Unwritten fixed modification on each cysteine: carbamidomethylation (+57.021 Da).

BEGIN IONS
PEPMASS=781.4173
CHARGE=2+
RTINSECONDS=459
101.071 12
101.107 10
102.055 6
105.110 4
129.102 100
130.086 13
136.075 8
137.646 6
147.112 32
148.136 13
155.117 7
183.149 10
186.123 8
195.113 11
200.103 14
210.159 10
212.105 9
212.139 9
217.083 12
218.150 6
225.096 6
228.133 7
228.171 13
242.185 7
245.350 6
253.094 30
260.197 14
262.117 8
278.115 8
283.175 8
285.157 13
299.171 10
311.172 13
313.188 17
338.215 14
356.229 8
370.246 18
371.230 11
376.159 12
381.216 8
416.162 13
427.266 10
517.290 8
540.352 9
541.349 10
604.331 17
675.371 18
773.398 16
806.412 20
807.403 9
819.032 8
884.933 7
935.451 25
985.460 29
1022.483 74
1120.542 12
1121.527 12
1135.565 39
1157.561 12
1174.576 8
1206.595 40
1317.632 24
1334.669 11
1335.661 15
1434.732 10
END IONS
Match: KVQALSEMASEQLK
Assignment confidence: 99%
Other possibilities: -
Modified residues: none
Chemical formula: C66H116N18O23S
Calculated mass: 1560.8181 Da
Mass error: +1.2 ppm
Intensity explained: 66%
Bond coverage: 11 of 13
Observed mass: 1560.820 Da
Explained peaks: 101.071 is imm Q | 101.107 is a1 | 102.055 is imm E | 129.102 is y1-H2O | 130.086 is y1-NH3 | 147.112 is y1 | 200.103 is internal QA | 210.159 is b2-H2O | 217.083 is internal SE | 228.133 is internal VQ | 228.171 is b2 | 242.185 is y2-H2O | 260.197 is y2 | 299.171 is internal VQA | 313.188 is internal QAL | 338.215 is b3-H2O | 356.229 is b3 | 370.246 is y3-H2O | 371.230 is y3-NH3 | 427.266 is b4 | 540.352 is b5 | 604.331 is y5 | 675.371 is y6 | 806.412 is y7 | 935.451 is y8 | 1022.483 is y9 | 1135.565 is y10 | 1157.561 is b11-NH3 | 1174.576 is b11 | 1206.595 is y11 | 1317.632 is y12-NH3 | 1334.669 is y12 | 1335.661 is y12 isotope

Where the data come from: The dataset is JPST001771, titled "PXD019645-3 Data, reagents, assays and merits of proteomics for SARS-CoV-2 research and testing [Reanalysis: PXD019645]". The sample: material: cells. Digestion protease: trypsin. Instrument | Orbitrap Fusion Lumos.